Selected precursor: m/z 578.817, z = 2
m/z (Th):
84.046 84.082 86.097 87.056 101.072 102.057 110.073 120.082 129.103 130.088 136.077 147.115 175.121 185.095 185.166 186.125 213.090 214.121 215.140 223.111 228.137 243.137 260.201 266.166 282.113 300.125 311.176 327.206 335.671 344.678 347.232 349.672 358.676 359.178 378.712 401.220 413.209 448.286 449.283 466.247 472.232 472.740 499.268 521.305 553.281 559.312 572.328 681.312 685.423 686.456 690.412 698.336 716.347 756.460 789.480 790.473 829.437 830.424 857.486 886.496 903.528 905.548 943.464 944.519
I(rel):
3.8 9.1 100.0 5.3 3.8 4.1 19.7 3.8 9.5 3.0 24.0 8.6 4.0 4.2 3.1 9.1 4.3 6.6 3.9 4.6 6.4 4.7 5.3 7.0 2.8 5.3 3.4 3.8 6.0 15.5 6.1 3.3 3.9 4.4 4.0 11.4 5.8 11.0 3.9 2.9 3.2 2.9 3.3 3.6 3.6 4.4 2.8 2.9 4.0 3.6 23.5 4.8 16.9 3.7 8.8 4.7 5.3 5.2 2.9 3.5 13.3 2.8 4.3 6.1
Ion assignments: 175.12: y1 +R; 572.33: y4 +LHF; 685.42: y5 +I; 756.46: y6 +A; 857.49: y7 +T; 944.52: y8 +S; 521.31: y9^2 +P; 213.09: b2 +DP; 300.13: b3 +S; 282.11: b3-18; 185.10: a2; 86.10: Imm-L/I; 110.07: Imm-H; 120.08: Imm-F
Best candidate: DPSTAILHFR, probability 80%
Measured neutral mass: 1155.619 Da

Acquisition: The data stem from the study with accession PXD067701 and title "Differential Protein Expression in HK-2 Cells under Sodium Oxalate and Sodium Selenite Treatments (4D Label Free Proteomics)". Source species: Homo sapiens. The protein sample was treated with trypsin for digestion. Measured on Q Exactive (HCD).